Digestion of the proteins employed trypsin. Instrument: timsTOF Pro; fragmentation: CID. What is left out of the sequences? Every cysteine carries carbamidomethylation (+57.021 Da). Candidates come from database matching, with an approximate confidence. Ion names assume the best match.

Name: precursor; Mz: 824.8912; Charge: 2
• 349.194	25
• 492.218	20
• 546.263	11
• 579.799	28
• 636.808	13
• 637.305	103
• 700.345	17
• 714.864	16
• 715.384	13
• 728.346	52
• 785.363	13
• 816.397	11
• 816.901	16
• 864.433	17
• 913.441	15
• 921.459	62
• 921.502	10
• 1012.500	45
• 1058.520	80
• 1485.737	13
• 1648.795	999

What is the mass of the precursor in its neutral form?
Neutral mass: 1647.768 Da; formula: (m/z − 1.00728) × 2.

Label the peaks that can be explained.
637.305 -> y5; 864.433 -> y7; 921.459 -> y8; 1058.520 -> y9; 636.808 -> y11(2+); 714.864 -> y13(2+); 1485.737 -> y14; 492.218 -> b5; 728.346 -> b7; 785.363 -> b8; 913.441 -> b9; 1012.500 -> b10; 816.397 -> prec-17(2+); 1648.795 -> prec; 816.901 -> prec-17(2+) 13C

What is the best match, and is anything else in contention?
YGGVDVHGQVPSYDR - 0.99

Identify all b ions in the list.
b5, b7, b8, b9 and b10.

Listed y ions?
y5, y7, y8, y9, y11, y13 and y14.

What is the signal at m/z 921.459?
That's y8 at m/z 921.459, in other words the last 8 residues (GQVPSYDR), charge 1+.